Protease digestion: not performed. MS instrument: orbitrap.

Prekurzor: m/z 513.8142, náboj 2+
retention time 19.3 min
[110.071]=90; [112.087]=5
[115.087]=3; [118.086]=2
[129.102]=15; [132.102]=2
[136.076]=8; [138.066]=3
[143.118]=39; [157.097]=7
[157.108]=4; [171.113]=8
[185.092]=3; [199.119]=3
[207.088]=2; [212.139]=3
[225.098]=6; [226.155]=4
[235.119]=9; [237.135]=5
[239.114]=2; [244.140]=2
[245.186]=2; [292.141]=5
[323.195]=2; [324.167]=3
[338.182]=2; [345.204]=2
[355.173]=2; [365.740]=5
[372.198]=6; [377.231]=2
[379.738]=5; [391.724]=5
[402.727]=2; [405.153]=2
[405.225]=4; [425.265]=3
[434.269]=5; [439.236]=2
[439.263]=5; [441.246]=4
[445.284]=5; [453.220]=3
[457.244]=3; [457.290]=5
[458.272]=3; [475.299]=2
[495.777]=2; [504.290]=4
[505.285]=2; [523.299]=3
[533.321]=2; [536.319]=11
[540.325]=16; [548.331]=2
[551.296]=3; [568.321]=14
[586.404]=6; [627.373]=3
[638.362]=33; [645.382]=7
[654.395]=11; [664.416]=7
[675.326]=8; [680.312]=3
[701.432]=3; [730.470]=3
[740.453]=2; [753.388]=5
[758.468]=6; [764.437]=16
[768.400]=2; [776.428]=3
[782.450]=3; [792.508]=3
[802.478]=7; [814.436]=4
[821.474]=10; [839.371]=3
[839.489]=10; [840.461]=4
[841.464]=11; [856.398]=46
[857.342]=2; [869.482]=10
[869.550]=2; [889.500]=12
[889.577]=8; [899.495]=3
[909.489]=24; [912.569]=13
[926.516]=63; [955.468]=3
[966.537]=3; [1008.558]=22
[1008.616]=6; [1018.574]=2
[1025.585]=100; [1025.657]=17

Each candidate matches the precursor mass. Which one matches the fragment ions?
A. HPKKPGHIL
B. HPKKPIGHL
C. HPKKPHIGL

A
Ion matches (b and y): 12 for A, 10 for B and 8 for C.

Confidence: 99%
Identified fragments: 110.07 -> imm H | 132.10 -> y1 | 235.12 -> b2 | 245.19 -> y2 | 292.14 -> int(PGH) | 323.20 -> b6^2 | 345.20 -> b3-H2O | 391.72 -> b7^2 | 405.23 -> int(PGHI) | 439.26 -> y4 | 445.28 -> y8^2 | 536.32 -> y5 | 627.37 -> b6-H2O | 645.38 -> b6 | 664.42 -> y6 | 764.44 -> b7-H2O | 782.45 -> b7 | 792.51 -> y7